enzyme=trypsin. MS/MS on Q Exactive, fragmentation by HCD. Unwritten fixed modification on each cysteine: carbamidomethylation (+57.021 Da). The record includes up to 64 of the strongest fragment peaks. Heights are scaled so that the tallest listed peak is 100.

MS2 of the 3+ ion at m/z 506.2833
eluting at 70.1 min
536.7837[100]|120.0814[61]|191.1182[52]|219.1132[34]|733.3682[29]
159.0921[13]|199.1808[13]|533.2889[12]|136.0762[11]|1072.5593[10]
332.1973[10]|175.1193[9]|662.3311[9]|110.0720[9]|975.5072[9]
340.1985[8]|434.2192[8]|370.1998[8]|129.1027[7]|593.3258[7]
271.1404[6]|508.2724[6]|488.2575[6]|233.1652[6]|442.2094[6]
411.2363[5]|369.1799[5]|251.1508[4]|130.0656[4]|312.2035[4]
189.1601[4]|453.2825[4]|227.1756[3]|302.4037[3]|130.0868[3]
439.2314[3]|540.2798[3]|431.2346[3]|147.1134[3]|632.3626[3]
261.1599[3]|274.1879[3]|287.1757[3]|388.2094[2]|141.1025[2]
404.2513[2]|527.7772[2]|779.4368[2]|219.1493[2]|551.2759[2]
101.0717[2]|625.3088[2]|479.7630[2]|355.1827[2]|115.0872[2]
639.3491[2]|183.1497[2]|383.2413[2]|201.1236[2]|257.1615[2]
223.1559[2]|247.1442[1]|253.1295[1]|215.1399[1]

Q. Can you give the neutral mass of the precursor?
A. Take the m/z, subtract 1.00728, multiply what remains by 3, and you get 1515.828 Da.

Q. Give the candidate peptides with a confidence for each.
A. AFILPK(gg)AEVCVR
Probability: 0.99
Lower-ranked matches: -

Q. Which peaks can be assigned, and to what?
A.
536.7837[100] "y8++"|120.0814[61] "Imm-F"|191.1182[52] "a2"|219.1132[34] "b2"|733.3682[29] "y6"
159.0921[13] "unassigned"|199.1808[13] "IL-CO internal"|533.2889[12] "y4"|136.0762[11] "unassigned"|1072.5593[10] "y8"
332.1973[10] "b3"|175.1193[9] "y1"|662.3311[9] "y5"|110.0720[9] "unassigned"|975.5072[9] "y7"
340.1985[8] "PK(gg) internal"|434.2192[8] "y3"|370.1998[8] "unassigned"|129.1027[7] "unassigned"|593.3258[7] "y9++"
271.1404[6] "unassigned"|508.2724[6] "unassigned"|488.2575[6] "y7++"|233.1652[6] "FI-CO internal"|442.2094[6] "unassigned"
411.2363[5] "PK(gg)A internal"|369.1799[5] "unassigned"|251.1508[4] "unassigned"|130.0656[4] "unassigned"|312.2035[4] "PK(gg)-CO internal"
189.1601[4] "unassigned"|453.2825[4] "LPK(gg) internal"|227.1756[3] "IL internal"|302.4037[3] "unassigned"|130.0868[3] "unassigned"
439.2314[3] "unassigned"|540.2798[3] "PK(gg)AE internal"|431.2346[3] "unassigned"|147.1134[3] "unassigned"|632.3626[3] "unassigned"
261.1599[3] "FI internal"|274.1879[3] "y2"|287.1757[3] "unassigned"|388.2094[2] "unassigned"|141.1025[2] "unassigned"
404.2513[2] "unassigned"|527.7772[2] "y8-H2O++"|779.4368[2] "unassigned"|219.1493[2] "unassigned"|551.2759[2] "unassigned"
101.0717[2] "unassigned"|625.3088[2] "unassigned"|479.7630[2] "unassigned"|355.1827[2] "unassigned"|115.0872[2] "unassigned"
639.3491[2] "PK(gg)AEV internal"|183.1497[2] "unassigned"|383.2413[2] "unassigned"|201.1236[2] "unassigned"|257.1615[2] "y2-NH3"
223.1559[2] "unassigned"|247.1442[1] "unassigned"|253.1295[1] "unassigned"|215.1399[1] "unassigned"

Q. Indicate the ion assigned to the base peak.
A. The signal at m/z 536.7837 corresponds to y8++, namely the last 8 residues (PKAEVCVR), charge 2+.

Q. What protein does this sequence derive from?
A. Protein Niban 2 (NIBAN2, Q96TA1), residues 325 to 336.